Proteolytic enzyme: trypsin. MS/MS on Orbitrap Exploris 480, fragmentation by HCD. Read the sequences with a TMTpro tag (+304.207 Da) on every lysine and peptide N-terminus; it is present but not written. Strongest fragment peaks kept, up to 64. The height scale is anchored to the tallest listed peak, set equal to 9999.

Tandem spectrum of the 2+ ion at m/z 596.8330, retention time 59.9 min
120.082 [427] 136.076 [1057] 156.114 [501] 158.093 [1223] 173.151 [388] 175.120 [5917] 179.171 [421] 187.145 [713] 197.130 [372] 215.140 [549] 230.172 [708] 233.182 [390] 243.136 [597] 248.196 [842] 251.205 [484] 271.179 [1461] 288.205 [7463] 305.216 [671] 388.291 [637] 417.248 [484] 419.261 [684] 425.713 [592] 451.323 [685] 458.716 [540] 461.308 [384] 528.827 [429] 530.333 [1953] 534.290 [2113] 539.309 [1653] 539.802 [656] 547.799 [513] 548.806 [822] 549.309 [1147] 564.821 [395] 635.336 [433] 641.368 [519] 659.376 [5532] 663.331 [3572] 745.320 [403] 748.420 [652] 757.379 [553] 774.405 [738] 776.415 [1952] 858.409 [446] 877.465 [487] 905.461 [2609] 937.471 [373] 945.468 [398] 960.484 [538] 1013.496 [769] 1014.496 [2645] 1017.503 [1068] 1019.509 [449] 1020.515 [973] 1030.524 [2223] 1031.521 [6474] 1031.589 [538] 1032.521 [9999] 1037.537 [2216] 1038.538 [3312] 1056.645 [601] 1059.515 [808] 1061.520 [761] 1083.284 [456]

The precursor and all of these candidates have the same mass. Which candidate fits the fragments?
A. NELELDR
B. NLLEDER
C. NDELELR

NDELELR, listed as C. The b and y ion matches total 3 for A, 3 for B and 11 for C.

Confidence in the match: firm
Annotated peaks: y1-NH3 at 158.093 | y1 at 175.120 | internal-EL-CO at 215.140 | internal-EL at 243.136 | y2-NH3 at 271.179 | y2 at 288.205 | whole tag at 305.216 | y3 at 417.248 | b1 at 419.261 | y4 at 530.333 | b2 at 534.290 | a3 at 635.336 | y5-H2O at 641.368 | y5 at 659.376 | b3 at 663.331 | a4 at 748.420 | y6-NH3 at 757.379 | y6 at 774.405 | b4 at 776.415 | a5 at 877.465 | b5 at 905.461